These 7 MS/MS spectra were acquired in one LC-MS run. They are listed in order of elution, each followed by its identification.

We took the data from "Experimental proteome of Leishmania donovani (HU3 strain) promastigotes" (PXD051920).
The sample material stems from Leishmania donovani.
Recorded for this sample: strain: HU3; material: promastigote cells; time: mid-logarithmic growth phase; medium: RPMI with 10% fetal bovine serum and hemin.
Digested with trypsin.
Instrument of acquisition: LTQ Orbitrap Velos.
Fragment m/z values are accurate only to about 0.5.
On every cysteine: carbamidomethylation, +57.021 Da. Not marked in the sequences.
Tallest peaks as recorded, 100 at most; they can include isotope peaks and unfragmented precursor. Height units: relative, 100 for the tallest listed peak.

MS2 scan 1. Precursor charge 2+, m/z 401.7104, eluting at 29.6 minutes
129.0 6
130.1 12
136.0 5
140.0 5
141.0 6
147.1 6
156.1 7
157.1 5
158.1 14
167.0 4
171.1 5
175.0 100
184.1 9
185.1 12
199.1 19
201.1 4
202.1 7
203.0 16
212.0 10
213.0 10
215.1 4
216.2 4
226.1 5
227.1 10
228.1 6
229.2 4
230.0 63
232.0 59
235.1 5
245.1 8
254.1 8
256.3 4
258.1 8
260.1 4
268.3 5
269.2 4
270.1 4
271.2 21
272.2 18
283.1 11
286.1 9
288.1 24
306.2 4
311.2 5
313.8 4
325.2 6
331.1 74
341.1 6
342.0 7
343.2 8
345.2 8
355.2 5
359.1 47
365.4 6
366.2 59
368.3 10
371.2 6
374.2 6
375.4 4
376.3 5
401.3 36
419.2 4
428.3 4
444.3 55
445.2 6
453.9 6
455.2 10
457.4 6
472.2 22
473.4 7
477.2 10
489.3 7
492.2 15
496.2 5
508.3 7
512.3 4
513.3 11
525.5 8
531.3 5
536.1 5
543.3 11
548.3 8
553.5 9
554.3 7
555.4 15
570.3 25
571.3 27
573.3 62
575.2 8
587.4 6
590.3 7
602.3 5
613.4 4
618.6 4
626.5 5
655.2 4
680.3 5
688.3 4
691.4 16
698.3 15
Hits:
1. NDELVGR (0.99)
Modifications: none
Backbone bonds with an ion: 6 of 6
Protein: Domain found in IF2B/IF5 family protein (CGC20_2380, A0A3Q8IE42)
Neutral mass: 801.406 Da
Identified fragments: 175.0 y1; 331.1 y3; 230.0 b2; 573.3 y5; 232.0 y2; 444.3 y4; 359.1 b3; 571.3 b5; 472.2 b4; 158.1 y1-NH3; 213.0 b2-NH3; 212.0 b2-H2O; 455.2 b4-NH3; 202.1 a2; 342.0 b3-NH3; 445.2 y4 iso1; 341.1 b3-H2O; 688.3 y6; 215.1 y2-NH3

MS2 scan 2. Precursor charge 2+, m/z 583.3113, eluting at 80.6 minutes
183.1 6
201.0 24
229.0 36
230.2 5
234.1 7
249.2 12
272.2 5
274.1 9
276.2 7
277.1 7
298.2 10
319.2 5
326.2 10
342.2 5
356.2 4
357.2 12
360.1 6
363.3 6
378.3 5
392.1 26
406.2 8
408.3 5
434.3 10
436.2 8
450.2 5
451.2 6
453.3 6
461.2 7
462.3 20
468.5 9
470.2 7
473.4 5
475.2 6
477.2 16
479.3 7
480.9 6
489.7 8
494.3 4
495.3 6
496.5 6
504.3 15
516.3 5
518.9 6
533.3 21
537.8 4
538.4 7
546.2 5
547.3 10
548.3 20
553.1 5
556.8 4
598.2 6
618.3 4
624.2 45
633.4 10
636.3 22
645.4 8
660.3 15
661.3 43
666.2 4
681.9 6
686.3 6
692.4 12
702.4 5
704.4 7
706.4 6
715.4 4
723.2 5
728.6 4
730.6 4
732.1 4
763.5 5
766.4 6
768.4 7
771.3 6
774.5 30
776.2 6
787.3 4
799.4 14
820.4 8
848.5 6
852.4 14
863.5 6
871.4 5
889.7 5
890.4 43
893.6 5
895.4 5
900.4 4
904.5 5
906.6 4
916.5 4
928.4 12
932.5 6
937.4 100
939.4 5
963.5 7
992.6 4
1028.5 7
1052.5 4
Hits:
1. VEYIQADISK (0.99)
Modifications: none
Backbone bonds with an ion: 6 of 9
Neutral mass: 1164.608 Da
Identified fragments: 937.4 y8; 661.3 y6; 229.0 b2; 774.5 y7; 392.1 b3; 201.0 a2; 533.3 y5; 462.3 y4; 477.2 a4; 633.4 b5; 234.1 y2; 704.4 b6; 932.5 b8; 686.3 b6-H2O

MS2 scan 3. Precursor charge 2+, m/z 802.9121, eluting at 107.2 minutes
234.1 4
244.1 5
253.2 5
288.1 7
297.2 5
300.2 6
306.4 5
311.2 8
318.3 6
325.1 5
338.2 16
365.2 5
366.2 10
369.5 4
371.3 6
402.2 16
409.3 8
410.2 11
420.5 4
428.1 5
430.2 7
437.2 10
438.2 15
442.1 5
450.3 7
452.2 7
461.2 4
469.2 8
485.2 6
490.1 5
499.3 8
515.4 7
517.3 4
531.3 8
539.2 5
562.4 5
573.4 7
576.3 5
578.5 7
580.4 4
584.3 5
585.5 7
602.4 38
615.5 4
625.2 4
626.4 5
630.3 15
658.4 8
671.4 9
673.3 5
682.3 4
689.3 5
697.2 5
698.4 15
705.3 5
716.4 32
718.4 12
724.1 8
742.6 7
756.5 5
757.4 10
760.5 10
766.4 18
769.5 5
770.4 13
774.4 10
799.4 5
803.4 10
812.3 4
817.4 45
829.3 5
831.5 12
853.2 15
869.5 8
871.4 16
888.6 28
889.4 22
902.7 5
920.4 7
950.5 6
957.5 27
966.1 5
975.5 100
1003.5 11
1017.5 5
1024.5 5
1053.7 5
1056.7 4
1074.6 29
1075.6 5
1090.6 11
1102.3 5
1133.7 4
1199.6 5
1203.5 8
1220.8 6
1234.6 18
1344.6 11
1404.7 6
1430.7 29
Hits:
1. AGIECVSATNSINIR (0.99)
Modifications: only the fixed ones
Backbone bonds with an ion: 11 of 14
Protein: Surface antigen-like protein (CGC20_24040, A0A3S7WPB2)
Neutral mass: 1603.810 Da
Identified fragments: 975.5 y9; 817.4 y7; 602.4 y5; 716.4 y6; 1430.7 b14; 1074.6 y10; 888.6 y8; 957.5 y9-H2O; 1234.6 y11; 402.2 y3; 871.4 b9-H2O; 698.4 y6-H2O; 630.3 b6; 770.4 b8-H2O; 1003.5 b10; 1090.6 b11; 1203.5 b12; 409.3 y7 2+; 531.3 b5; 515.4 y4; 288.1 y2; 371.3 b4; 584.3 y5-H2O; 1075.6 y10 iso1; 689.3 a7; 799.4 y7-H2O; 1056.7 y10-H2O

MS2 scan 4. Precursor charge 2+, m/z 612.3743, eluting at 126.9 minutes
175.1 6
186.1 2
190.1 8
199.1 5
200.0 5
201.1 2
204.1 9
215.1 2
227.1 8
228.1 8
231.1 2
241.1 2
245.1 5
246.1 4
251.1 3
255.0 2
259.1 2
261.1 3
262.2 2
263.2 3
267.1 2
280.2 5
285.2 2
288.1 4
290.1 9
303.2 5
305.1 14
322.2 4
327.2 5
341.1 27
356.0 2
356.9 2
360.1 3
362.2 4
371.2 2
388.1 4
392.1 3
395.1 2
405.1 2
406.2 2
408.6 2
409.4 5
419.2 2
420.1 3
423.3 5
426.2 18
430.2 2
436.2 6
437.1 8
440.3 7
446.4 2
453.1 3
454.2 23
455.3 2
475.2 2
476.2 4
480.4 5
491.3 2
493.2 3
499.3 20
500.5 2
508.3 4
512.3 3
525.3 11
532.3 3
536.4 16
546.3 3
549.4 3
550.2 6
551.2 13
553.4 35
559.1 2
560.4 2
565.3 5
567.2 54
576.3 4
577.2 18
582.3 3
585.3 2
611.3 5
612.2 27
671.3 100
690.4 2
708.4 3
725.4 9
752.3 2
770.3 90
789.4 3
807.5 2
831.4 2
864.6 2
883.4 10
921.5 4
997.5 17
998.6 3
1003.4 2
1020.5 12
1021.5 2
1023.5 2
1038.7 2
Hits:
1. LLNIVGDPVVGK (0.99)
Modifications: none
Backbone bonds with an ion: 7 of 11
Neutral mass: 1222.734 Da
Identified fragments: 671.3 y7; 770.3 y8; 553.4 b5; 341.1 b3; 454.2 b4; 499.3 y5; 426.2 a4; 997.5 y10; 536.4 b5-NH3; 1020.5 b10; 525.3 a5; 883.4 y9; 204.1 y2; 725.4 b7; 227.1 b2; 437.1 b4-NH3; 436.2 b4-H2O; 199.1 a2; 303.2 y3; 921.5 b9; 708.4 b7-NH3; 998.6 y10 iso1; 186.1 y2-H2O; 455.3 b4 iso1; 1021.5 b10 iso1; 500.5 y5 iso1

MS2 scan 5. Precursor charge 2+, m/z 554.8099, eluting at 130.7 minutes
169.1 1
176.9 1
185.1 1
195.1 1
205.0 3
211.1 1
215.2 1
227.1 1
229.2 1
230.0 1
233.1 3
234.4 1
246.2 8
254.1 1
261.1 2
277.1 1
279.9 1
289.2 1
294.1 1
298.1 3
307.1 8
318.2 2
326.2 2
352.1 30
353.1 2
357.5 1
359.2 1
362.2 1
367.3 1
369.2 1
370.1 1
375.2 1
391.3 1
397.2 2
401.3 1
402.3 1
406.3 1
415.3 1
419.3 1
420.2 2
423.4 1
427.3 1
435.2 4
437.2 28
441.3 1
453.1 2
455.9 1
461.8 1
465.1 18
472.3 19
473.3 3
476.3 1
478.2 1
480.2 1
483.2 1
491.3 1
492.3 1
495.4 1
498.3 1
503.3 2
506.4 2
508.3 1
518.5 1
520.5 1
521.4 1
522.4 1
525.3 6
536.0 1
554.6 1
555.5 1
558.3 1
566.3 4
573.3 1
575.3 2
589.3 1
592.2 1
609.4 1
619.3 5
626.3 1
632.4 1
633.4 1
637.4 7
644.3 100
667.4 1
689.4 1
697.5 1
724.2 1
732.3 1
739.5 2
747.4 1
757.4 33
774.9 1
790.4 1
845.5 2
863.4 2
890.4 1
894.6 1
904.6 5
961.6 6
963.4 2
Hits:
1. FGFITAPEVK (0.99)
Modifications: none
Backbone bonds with an ion: 7 of 9
Neutral mass: 1107.605 Da
Identified fragments: 644.3 y6; 757.4 y7; 352.1 b3; 437.2 a4; 472.3 y4; 465.1 b4; 246.2 y2; 637.4 b6; 961.6 y9; 525.3 y5-H2O; 619.3 b6-H2O; 904.6 y8; 566.3 b5; 205.0 b2; 473.3 y4 iso1; 353.1 b3 iso1; 863.4 b8; 739.5 y7-H2O

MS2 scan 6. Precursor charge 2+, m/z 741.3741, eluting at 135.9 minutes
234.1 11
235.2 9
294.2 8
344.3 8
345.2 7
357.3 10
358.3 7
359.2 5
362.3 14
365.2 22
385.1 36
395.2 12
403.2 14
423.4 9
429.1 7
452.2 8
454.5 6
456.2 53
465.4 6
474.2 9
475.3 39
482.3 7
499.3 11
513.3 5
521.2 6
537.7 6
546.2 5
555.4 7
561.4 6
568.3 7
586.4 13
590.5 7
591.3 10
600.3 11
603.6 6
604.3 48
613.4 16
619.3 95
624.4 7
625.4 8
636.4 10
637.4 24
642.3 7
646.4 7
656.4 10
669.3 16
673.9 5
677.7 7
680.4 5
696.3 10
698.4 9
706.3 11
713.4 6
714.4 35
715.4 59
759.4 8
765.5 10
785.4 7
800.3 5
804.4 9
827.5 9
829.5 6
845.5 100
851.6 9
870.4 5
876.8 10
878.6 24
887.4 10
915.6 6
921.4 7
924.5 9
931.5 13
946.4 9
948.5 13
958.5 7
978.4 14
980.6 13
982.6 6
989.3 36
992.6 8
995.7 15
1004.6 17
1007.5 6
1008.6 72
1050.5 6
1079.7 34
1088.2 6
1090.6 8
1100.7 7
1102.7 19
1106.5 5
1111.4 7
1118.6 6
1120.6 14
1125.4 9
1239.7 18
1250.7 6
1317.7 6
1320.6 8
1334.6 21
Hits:
1. ELCAYIQELQSK (0.99)
Modifications: only the fixed ones
Backbone bonds with an ion: 8 of 11
Protein: Hypothetical_protein_conserved (CGC20_10175, A0A3S7X729)
Neutral mass: 1480.734 Da
Identified fragments: 845.5 y7; 619.3 b5-H2O; 1008.6 y8; 715.4 y6-NH3; 456.2 b4-H2O; 604.3 y5; 475.3 y4; 385.1 b3-H2O; 1079.7 y9; 637.4 b5; 878.6 b7; 1239.7 y10; 403.2 b3; 1120.6 b9; 362.3 y3; 586.4 y5-H2O; 234.1 y2; 474.2 b4; 423.4 y7 2+; 827.5 y7-H2O; 344.3 y3-H2O; 1317.7 b11-H2O; 1007.5 b8

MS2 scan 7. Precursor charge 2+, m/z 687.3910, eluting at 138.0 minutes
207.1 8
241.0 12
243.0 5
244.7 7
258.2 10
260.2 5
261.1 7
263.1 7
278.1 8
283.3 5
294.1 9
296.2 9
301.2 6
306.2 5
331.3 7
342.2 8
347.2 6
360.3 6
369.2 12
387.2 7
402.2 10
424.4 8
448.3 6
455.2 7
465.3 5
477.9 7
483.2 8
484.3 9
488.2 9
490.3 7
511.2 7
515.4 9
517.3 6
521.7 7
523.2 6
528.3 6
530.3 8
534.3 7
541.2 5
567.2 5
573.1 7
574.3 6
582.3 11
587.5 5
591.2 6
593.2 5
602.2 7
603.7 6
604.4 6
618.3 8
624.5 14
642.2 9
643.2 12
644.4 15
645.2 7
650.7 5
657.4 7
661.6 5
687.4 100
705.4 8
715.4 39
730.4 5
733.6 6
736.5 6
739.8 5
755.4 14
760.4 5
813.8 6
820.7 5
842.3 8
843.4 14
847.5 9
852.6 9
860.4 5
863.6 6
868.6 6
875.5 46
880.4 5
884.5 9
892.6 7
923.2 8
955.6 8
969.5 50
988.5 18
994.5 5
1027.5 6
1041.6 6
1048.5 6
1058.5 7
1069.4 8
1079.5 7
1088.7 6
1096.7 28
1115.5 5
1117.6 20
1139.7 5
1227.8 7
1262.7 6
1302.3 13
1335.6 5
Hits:
1. SFAVTLHQLVMK (0.99)
Modifications: none
Backbone bonds with an ion: 9 of 11
Neutral mass: 1372.767 Da
Identified fragments: 969.5 y8; 1096.7 b10; 755.4 y6; 488.2 b5-H2O; 884.5 b8; 278.1 y2 or a3; 207.1 a2; 618.3 y5; 490.3 y4; 1227.8 b11; 261.1 y2-NH3; 1079.5 b10-NH3; 387.2 b4-H2O; 868.6 y7; 1139.7 y10; 260.2 y2-H2O; 306.2 b3